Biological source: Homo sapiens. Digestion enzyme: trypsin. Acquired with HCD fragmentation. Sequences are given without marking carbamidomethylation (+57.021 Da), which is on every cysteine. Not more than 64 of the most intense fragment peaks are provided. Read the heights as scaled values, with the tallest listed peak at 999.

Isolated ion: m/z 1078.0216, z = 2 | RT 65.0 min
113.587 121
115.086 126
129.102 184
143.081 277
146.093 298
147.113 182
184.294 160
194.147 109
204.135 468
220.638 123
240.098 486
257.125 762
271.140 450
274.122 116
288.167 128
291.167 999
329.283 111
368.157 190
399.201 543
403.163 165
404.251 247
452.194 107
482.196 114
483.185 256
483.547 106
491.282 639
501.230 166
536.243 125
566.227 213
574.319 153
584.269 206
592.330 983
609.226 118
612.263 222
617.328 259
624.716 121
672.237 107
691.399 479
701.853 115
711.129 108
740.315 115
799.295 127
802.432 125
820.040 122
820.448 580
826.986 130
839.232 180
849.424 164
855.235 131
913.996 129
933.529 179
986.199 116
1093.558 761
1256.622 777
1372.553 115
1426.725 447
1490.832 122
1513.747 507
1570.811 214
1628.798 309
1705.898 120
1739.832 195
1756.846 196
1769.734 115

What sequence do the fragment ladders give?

The precursor appears at m/z 1078.0216 with charge 2+; its neutral mass is 2154.029 Da.

y ions, from the C-terminus, starting at water plus a proton (19.018):
y1 147.113: +128.095 = K
y2 204.135: +57.022 = G
y3 291.167: +87.032 = S
y4 404.251: +113.084 = L/I
y5 491.282: +87.031 = S
y6 592.330: +101.048 = T
y7 691.399: +99.069 = V
y8 820.448: +129.049 = E
y9 933.529: +113.081 = L/I
y10 1093.558: +160.029 = C(+57.02)
y11 1256.622: +163.064 = Y
y13 1426.725: +170.103 = a mass that would fit A + V, or G + L/I
y14 1513.747: +87.022 = S
y16 1756.846: +243.099 = a mass that would fit D + Q, or E + N, or G + W
End of the y ladder to MH+: 398.19 = residues left unassigned

b ladder, starting at 1.007 for a proton, read from the N-terminus:
b2 143.081: +142.074 = maybe A + A
b3 271.140: +128.059 = Q
b4 399.201: +128.061 = Q

So far the sequence reads [142.074 Da]QQ[243.099 Da]S[170.103 Da]YCLEVTSLSGK, with masses in place of the unread parts. L = Leu or Ile.

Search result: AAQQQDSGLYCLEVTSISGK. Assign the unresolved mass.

142.074: AA, 142.074 by calculation
243.099: QD, 243.086 by calculation
170.103: GL, 170.106 by calculation
Peptide mass: 2154.026 Da (calculated).

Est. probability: 99%
Matched peaks: 291.167 y3+ | 592.330 y6+ | 1256.622 y11+ | 257.125 int(QQ) | 1093.558 y10+ | 491.282 y5+ | 820.448 y8+ | 399.201 b4+ | 1513.747 y14+ | 691.399 y7+ | 204.135 y2+ | 271.140 b3+ | 1426.725 y13+ | 1628.798 y15+ | 143.081 b2+ | 404.251 y4+ | 566.227 int(YCLE) | 1756.846 y16+ | 1739.832 y16-NH3+ | 129.102 y1-H2O+ | 147.113 y1+ | 933.529 y9+ | 403.163 int(CLE) | 574.319 y6-H2O+ | 115.086 a2+ | 802.432 y8-H2O+ | 274.122 int(CL)